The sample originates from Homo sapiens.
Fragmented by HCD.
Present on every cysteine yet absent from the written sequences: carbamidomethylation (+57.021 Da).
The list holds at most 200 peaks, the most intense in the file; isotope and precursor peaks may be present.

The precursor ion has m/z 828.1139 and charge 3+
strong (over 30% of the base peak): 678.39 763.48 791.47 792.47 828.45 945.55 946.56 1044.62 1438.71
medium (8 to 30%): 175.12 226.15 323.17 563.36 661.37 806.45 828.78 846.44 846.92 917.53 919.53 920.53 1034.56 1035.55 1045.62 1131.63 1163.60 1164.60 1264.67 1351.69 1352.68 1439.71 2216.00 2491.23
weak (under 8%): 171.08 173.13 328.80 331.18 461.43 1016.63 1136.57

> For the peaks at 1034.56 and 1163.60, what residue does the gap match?
Delta = 129.04; match: glutamate (E) (residue mass 129.04).

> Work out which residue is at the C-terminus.
Lysine (K).

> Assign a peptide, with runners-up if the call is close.
(-17.03)-QLRPISLPGVSSTEDLQDLFRK
ID confidence: very strong

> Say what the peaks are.
563.36	y4
661.37	b6-NH3
678.39	b6
763.48	a7
791.47	b7
792.47	b7 isotope
806.45	y6
846.44	y15 2+
919.53	y7
920.53	y7 isotope
945.55	b9
946.56	b9 isotope
1034.56	y8
1044.62	b10
1045.62	b10 isotope
1131.63	b11
1163.60	y9
1164.60	y9 isotope
1264.67	y10
1351.69	y11
1438.71	y12
1439.71	y12 isotope

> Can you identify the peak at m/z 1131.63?
The signal at m/z 1131.63 is annotated b11: the first 11 residues (QLRPISLPGVS), charge 1+.

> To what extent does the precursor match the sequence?
Error in ppm: -1.2 (calculated m/z 828.1149).

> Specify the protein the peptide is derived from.
EF-hand calcium-binding domain-containing protein 14 (EFCAB14, O75071), residues 424 to 445.